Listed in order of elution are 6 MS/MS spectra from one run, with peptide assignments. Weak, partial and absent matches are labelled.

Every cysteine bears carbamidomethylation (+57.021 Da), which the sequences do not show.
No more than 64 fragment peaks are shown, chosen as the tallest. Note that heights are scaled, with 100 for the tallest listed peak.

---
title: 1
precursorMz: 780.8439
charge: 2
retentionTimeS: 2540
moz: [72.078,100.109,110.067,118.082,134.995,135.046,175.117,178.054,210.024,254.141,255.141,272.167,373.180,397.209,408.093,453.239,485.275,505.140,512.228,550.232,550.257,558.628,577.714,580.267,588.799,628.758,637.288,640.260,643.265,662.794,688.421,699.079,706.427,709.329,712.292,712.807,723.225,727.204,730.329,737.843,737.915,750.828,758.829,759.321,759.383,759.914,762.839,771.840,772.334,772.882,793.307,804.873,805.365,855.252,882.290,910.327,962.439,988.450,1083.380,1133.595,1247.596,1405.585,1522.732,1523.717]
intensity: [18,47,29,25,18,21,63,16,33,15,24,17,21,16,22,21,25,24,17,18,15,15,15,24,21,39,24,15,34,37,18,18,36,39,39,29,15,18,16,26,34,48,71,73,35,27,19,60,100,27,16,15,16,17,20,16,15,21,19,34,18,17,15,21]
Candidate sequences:
* TGENHYDVYVVAR + a calcium ion in place of two protons (+37.947 Da) (site open) (confidence 0.40)
Neutral mass: 1559.673 Da
Matched peaks: 175.117 y1, 706.427 y6, 580.267 y9^2+, 637.288 y10^2+, 730.329 y12^2+, 855.252 b7, 771.840 prec-18^2+, 772.334 prec-17^2+, 72.078 immonium V

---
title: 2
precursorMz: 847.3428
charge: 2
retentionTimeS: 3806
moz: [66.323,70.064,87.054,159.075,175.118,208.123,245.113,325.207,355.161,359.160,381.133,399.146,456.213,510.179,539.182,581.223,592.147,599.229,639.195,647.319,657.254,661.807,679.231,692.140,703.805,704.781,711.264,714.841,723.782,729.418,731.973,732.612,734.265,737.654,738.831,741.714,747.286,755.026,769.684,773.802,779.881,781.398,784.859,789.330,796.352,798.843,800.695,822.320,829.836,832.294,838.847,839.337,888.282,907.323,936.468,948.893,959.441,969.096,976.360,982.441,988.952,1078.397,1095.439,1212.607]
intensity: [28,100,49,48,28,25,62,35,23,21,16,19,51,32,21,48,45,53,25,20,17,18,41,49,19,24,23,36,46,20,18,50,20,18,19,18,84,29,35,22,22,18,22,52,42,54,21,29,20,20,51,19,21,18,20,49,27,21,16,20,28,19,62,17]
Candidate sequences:
* AEGPEDPEIFDPNPE + a potassium ion in place of a proton (+37.956 Da) (site open) (confidence 0.40)
Neutral mass: 1692.671 Da
Matched peaks: 245.113 y2, 359.160 y3, 456.213 y4, 1095.439 y9, 355.161 b4, 599.229 b6, 581.223 b6-18, 70.064 immonium P, 87.054 immonium N

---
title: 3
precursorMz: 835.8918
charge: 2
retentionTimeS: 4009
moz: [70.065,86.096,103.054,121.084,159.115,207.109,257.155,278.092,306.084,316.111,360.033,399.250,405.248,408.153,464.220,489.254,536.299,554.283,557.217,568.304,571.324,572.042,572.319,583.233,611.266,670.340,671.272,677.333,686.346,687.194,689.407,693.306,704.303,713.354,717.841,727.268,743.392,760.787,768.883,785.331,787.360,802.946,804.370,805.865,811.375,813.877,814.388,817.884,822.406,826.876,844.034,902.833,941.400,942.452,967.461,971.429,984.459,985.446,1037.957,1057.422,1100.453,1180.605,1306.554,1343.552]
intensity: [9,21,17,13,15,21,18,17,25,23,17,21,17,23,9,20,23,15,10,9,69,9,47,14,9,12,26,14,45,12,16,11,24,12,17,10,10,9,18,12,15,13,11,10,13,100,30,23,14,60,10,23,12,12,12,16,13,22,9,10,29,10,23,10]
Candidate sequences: unassigned
Neutral mass: 1669.769 Da

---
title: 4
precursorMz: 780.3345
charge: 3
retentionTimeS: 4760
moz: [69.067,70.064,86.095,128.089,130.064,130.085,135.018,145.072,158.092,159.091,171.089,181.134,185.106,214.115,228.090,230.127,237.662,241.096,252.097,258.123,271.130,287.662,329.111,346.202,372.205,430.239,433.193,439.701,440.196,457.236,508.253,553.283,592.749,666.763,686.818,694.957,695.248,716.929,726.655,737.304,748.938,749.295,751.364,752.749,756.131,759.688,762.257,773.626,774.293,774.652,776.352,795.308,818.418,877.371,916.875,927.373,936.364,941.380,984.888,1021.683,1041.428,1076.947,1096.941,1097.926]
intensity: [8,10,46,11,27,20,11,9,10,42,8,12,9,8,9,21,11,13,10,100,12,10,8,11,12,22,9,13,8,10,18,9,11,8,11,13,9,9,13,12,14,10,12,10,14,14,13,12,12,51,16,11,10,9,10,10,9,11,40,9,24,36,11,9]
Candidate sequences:
* WAISSAYNDEEGVEIEEMTK, carrying a potassium ion in place of a proton (+37.956 Da) at an undetermined site (confidence 0.35)
Neutral mass: 2337.982 Da
Matched peaks: 941.380 y16^2+, 984.888 y17^2+, 1041.428 y18^2+, 1076.947 y19^2+, 258.123 b2, 130.085 y1-17, 230.127 a2, 774.652 prec-17^3+, 86.095 immonium L/I, 159.091 immonium W

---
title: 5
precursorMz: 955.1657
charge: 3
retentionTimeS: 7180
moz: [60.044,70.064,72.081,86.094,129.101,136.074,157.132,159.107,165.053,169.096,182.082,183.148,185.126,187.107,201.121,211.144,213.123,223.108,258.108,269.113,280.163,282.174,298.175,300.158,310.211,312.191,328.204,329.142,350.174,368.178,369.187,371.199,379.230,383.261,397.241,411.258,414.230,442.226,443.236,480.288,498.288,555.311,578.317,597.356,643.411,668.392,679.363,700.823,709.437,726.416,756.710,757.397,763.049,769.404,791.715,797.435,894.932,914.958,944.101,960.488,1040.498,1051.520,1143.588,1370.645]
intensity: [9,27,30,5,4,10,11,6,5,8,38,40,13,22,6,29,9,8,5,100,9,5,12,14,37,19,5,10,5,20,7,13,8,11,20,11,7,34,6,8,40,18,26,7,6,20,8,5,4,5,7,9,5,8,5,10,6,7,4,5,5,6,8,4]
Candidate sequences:
* ALDAALLEYGDSLGHVYPLSVTPIVSY (confidence 0.99)
Mass error: +2.1 ppm | Neutral mass: 2862.475 Da
Matched peaks: 182.082 y1, 269.113 y2, 368.178 y3, 578.317 y5, 679.363 y6, 185.126 b2, 300.158 b3, 371.199 b4, 442.226 b5, 555.311 b6, 668.392 b7, 797.435 b8, 960.488 b9, 894.932 b17^2+, 1143.588 b22^2+, 350.174 y3-18, 757.397 y14-18^2+, 157.132 a2, 414.230 a5, 169.096 int. SV-18, 183.148 int. PL-28, 187.107 int. SV, 201.121 int. SL, 211.144 int. PL, 258.108 int. DAA, 280.163 int. PLS-18, 298.175 int. PLS, 310.211 int. PIV, 312.191 int. TPI, 397.241 int. PLSV, 411.258 int. VTPI, 498.288 int. PLSVT, 60.044 immonium S, 70.064 immonium P, 72.081 immonium V, 86.094 immonium L/I, 136.074 immonium Y

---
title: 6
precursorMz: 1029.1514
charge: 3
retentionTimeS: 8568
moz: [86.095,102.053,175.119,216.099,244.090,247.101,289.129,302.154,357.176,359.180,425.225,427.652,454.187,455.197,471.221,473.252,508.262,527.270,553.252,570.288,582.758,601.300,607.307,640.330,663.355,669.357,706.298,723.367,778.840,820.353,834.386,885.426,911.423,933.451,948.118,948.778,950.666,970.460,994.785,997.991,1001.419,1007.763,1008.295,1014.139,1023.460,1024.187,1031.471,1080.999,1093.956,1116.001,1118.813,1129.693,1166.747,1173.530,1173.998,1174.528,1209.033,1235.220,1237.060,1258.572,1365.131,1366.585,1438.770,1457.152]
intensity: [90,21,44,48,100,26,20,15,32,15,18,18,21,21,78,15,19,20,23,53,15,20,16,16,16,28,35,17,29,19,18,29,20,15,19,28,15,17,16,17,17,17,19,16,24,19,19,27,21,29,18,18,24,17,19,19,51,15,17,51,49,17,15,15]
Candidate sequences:
* NELNVVADAFTAGAVELIEEAGGSADLSER with a calcium ion in place of two protons (+37.947 Da); the site is not settled (confidence 0.40)
Neutral mass: 3084.432 Da
Matched peaks: 175.119 y1, 834.386 y8, 1116.001 y22^2+, 1173.530 y23^2+, 1209.033 y24^2+, 1258.572 y25^2+, 1365.131 y27^2+, 948.118 y28^3+, 244.090 b2, 357.176 b3, 471.221 b4, 570.288 b5, 669.357 b6, 601.300 y5-18, 454.187 b4-17, 553.252 b5-17, 723.367 b7-17, 216.099 a2, 1023.460 prec-17^3+, 86.095 immonium L/I, 102.053 immonium E

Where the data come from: The sample was sourced from Haloferax mediterranei ATCC 33500. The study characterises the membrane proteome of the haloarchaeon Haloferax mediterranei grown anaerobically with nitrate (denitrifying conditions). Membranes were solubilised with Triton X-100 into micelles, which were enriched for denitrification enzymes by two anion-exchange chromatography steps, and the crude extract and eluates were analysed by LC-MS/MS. The sample: strain: R-4 (ATCC 33500); material: membrane fraction (detergent micelles); genotype: wild type; treatment: anaerobic with 50 mM nitrate (denitrifying); time: 6 days anaerobic incubation; medium: 20% salt water with 0.5% yeast extract; extract: Triton X-100 solubilised membrane proteins; method: reversed-phase peptide LC, positive ESI QTOF, Auto MS/MS. Protein digestion was performed with trypsin. The data were collected using CID fragmentation.